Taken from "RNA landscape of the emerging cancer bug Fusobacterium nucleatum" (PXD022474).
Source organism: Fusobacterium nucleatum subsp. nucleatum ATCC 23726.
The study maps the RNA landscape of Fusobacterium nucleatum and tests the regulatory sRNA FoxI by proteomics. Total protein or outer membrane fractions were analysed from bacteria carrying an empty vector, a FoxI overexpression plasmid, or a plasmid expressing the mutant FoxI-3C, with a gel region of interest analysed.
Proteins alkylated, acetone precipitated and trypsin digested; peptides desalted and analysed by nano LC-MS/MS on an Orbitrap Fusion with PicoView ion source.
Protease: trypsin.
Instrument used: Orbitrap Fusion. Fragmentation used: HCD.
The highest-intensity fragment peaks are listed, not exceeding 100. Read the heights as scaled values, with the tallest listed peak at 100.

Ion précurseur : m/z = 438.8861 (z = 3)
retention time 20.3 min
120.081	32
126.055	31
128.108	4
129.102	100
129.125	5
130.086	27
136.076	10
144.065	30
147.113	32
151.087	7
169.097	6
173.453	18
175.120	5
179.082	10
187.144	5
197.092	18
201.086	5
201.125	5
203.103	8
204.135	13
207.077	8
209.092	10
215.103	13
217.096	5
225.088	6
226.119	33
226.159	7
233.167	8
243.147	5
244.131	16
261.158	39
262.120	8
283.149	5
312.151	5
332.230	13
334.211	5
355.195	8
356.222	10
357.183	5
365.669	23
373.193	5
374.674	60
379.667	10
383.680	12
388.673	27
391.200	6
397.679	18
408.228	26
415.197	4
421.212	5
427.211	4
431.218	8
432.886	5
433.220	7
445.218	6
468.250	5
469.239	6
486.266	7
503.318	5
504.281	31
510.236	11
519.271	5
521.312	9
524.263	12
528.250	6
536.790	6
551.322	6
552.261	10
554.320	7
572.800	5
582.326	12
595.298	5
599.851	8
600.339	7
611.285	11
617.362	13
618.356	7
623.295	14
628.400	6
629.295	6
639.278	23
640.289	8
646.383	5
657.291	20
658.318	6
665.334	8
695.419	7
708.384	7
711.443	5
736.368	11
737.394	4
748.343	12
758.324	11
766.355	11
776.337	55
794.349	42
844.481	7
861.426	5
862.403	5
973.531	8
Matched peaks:
* 147.113 = y1+
* 261.158 = y2+
* 408.228 = y3+
* 521.312 = y4+
* 536.790 = y8++
* 528.250 = b4+
* 657.291 = b5+
* 794.349 = b6+
* 397.679 = b6++
* 129.102 = y1-H2O+
* 130.086 = y1-NH3+
* 243.147 = y2-H2O+
* 244.131 = y2-NH3+
* 391.200 = y3-NH3+
* 504.281 = y4-NH3+
* 225.088 = b2-H2O+
* 510.236 = b4-H2O+
* 639.278 = b5-H2O+
* 776.337 = b6-H2O+
* 388.673 = b6-H2O++
* 445.218 = b7-H2O++
* 144.065 = a1+
* 215.103 = a2+
* 629.295 = a5+
* 766.355 = a6+
* 432.886 = p-H2O+++
* 415.197 = int(ERE)
* 552.261 = int(EREH)
* 120.081 = imm(F)
* 433.220 = p-H2O+++ iso1
Interpretation: [Acetyl]-EAEREHIFNK
Confidence: 90%
Modified residues: acetylation on the N-terminus
Formula: C57H87N17O19
Calculated monoisotopic mass: 1313.6364 Da
Precursor error: +0.0 ppm
Intensity explained: 49%
From protein: Transcription termination/antitermination protein NusA (nusA, D5RDJ3)
Protein positions: 126-135
Neutral mass: 1313.636 Da
Stretches of unproven order: E1-A2, E3-R4